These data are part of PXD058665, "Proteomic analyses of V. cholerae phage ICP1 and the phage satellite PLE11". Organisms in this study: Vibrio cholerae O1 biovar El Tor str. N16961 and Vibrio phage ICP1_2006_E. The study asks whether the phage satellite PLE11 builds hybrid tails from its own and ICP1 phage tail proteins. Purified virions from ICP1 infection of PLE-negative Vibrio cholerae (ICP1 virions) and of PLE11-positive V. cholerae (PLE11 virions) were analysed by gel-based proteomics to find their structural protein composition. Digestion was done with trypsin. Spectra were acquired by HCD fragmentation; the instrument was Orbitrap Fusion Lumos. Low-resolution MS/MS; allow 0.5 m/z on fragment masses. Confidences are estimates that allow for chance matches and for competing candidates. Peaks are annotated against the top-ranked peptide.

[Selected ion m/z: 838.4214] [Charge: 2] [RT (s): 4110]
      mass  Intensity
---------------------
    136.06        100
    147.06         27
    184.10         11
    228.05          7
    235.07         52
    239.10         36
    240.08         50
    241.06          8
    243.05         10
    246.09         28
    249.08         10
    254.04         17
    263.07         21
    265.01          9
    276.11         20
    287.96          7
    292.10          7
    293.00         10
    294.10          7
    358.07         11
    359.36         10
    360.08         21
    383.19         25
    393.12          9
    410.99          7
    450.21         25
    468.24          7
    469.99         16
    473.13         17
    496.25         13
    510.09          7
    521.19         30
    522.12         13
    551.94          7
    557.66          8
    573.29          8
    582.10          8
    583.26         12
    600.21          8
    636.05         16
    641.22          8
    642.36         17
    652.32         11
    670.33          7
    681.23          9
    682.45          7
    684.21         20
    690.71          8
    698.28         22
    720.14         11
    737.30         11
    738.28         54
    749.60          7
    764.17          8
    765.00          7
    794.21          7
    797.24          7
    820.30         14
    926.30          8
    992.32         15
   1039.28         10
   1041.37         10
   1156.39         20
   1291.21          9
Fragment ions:
mz,ion
147.06,y1+ +K
246.09,y2+ +V
393.12,y3+ +F
450.21,y4+ +G
521.19,y5+ +A
684.21,y6+ +Y
797.24,y7+ +L
926.30,y8+ +E
1041.37,y9+ +D
1156.39,y10+ +D
263.07,b2+ +VY
992.32,b8+
642.36,b11++ +YAG
228.05,y2-H2O+
698.28,y12-H2O++
235.07,a2+
136.06,imm. Y
522.12,y5+ 13C
ID: VYEKDDELYAGFVK
Confidence: high
Mods: none
Calculated monoisotopic mass: 1674.8141 Da
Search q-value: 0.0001
Precursor neutral mass: 1674.828 Da